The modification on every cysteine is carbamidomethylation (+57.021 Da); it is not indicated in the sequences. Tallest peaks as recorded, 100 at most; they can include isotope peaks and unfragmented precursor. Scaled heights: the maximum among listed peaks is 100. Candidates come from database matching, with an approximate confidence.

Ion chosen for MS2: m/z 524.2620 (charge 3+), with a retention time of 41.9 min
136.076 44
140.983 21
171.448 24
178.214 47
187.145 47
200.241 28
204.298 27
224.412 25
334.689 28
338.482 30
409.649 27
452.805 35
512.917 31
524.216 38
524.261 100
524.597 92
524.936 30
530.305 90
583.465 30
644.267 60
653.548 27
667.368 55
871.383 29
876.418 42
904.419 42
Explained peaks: 530.305 y4+, 667.368 y5+ +H, 644.267 b5+, 904.419 b7+ +IF, 876.418 a7+, 524.261 parent+++, 524.597 parent+++ M+1, 524.936 parent+++ M+2
Assignment: QRDDEIFHLQNR (prob. 90%)
PTMs: none; Molecular formula: C66H103N23O22; Precursor error: -0.4 ppm; Share of listed intensity explained: 49%; Backbone bonds with an ion: 3 of 11; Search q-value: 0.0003; Protein's organism: Plasmodium berghei; Observed mass: 1569.764 Da

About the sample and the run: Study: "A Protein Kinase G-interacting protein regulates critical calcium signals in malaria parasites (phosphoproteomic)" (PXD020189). The sample comes from Plasmodium berghei ANKA. The sample: strain: ANKA. The digesting enzyme was trypsin. Mass spectrometer used: Orbitrap Fusion Lumos.